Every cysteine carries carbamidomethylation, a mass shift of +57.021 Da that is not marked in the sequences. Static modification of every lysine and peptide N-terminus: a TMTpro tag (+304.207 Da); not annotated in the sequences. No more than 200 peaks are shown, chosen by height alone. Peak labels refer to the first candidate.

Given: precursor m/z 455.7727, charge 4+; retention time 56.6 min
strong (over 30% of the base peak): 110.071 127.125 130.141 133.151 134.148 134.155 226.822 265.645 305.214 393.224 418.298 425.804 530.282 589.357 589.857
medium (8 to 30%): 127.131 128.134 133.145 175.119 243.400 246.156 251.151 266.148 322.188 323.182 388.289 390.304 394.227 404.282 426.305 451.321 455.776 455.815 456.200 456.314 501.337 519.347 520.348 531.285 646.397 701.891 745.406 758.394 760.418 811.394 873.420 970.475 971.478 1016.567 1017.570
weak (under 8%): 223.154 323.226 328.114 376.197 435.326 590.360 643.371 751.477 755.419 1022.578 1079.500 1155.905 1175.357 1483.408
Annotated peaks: 175.119 (y1), 246.156 (y2), 393.224 (y3), 530.282 (y4), 265.645 (y4++), 643.371 (y5), 322.188 (y5++), 758.394 (y6), 873.420 (y7), 970.475 (y8), 701.891 (y9++), 418.298 (b1), 425.804 (b2++), 589.357 (b5++), 376.197 (y3-NH3), 390.304 (a1), 223.154 (internal-IH-CO), 251.151 (internal-IH), 328.114 (internal-PDD), 760.418 (internal-KPDD), 110.071 (Imm-H), 305.214 (intact tag), 127.125 (tag reporter), 127.131 (tag reporter), 128.134 (tag reporter), 130.141 (tag reporter), 133.145 (tag reporter), 133.151 (tag reporter), 134.148 (tag reporter), 134.155 (tag reporter), 266.148 (y4++ isotope), 394.227 (y3 isotope), 426.305 (b2++ isotope), 531.285 (y4 isotope), 589.857 (b5++ isotope), 590.360 (b5++ 2nd isotope), 971.478 (y8 isotope)
Shortlist:
- IKPDDIHFAR	very strong, 99%
Molecular formula: C71[13C]14H136N18[15N]4O21; Mass error: +0.8 ppm; Share of listed intensity explained: 71%; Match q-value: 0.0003; Observed mass: 1819.062 Da; Order not shown by the fragments: none

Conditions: The digesting enzyme was trypsin. Instrument = Orbitrap Fusion Lumos.